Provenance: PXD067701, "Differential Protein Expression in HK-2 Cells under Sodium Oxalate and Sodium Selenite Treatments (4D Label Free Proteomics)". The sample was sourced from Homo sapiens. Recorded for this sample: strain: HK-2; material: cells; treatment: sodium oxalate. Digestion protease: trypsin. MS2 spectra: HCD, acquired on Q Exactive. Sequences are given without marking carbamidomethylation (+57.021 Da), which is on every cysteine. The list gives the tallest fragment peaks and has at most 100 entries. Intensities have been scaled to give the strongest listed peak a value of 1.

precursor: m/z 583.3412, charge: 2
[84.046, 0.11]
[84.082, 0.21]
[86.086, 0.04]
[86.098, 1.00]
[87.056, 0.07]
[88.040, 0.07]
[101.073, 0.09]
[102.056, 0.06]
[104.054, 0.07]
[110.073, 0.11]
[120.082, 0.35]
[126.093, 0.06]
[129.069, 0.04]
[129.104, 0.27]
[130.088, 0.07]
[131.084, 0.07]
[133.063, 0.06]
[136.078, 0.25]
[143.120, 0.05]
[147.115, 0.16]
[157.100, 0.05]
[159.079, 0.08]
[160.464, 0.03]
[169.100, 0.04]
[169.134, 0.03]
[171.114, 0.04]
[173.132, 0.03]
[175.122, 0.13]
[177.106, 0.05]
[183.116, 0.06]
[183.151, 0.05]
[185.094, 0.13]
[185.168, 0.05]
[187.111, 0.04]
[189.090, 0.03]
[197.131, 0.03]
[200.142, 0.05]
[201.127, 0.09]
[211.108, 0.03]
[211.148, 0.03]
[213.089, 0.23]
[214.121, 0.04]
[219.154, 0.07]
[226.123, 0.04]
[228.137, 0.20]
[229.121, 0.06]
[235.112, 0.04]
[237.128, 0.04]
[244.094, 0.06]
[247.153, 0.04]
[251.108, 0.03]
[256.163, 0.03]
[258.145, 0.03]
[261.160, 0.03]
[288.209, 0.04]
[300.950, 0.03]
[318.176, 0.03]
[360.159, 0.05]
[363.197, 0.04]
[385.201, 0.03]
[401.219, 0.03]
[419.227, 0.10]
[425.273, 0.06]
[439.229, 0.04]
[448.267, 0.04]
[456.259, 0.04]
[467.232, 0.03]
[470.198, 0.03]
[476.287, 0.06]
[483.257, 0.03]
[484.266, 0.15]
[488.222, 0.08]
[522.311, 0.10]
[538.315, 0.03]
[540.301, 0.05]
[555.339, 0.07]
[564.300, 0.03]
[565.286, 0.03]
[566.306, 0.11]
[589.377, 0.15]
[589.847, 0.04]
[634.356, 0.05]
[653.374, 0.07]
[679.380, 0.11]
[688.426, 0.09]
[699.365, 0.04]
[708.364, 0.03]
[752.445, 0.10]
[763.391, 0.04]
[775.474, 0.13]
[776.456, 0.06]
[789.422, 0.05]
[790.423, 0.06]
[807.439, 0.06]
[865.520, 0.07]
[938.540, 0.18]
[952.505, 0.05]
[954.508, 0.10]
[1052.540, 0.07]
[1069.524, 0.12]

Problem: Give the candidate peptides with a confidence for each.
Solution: INYSVILSTR
Est. probability: 99%

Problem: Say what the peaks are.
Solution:
y1 +R	175.122
y3 +ST	363.197
y4 +L	476.287
y5 +I	589.377
y6 +V	688.426
y7 +S	775.474
y8 +Y	938.540
b2 +IN	228.137
b2-NH3	211.108
a2	200.142
immonium L/I	86.098
immonium N	87.056
immonium Y	136.078

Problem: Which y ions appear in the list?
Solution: y1, y3, y4, y5, y6, y7 and y8.

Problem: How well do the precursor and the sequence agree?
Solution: The error is +15.1 ppm, given a calculated m/z of 583.3324.